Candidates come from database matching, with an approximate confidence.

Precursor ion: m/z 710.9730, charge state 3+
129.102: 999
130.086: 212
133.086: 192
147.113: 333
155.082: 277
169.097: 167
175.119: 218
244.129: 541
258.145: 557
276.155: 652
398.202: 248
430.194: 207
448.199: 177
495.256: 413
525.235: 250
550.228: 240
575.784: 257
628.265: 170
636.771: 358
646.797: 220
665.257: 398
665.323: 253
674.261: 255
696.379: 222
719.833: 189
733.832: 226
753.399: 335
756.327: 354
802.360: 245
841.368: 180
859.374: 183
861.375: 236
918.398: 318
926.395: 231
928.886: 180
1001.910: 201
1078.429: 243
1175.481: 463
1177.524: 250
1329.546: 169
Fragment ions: 147.113 = y1, 276.155 = y2, 665.257 = y5, 861.375 = y7, 918.398 = y8, 1078.429 = y9, 1175.481 = y10, 636.771 = y11++, 1329.546 = y12, 1001.910 = y18++, 430.194 = b4, 674.261 = b6, 802.360 = b7, 859.374 = b8, 733.832 = b14++, 129.102 = y1-H2O, 130.086 = y1-NH3, 258.145 = y2-H2O, 169.097 = b2-NH3, 841.368 = b8-H2O, 155.082 = int GP, 244.129 = int DK, 398.202 = int DKGP
Interpretation: KGEDEDKGPPC(+57.02)GPVNC(+57.02)N(+0.98)EK
Certainty: 50%
Close rivals: KGEDEDKGPPC(+57.02)GPVN(+0.98)C(+57.02)NEK 45%
These differ only in where the modification sits.
Protein: Proteasome activator complex subunit 1 (PSME1, Q06323)

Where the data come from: The sample was obtained from Homo sapiens. Sample conditions: clinical group: histologically normal; time: adult; material: B cells; extract: basic reversed-phase peptide fractionation; method: basic reversed-phase fractionation, LTQ Orbitrap Elite; fraction: 09. The protease here was trypsin. The spectra were recorded with HCD fragmentation.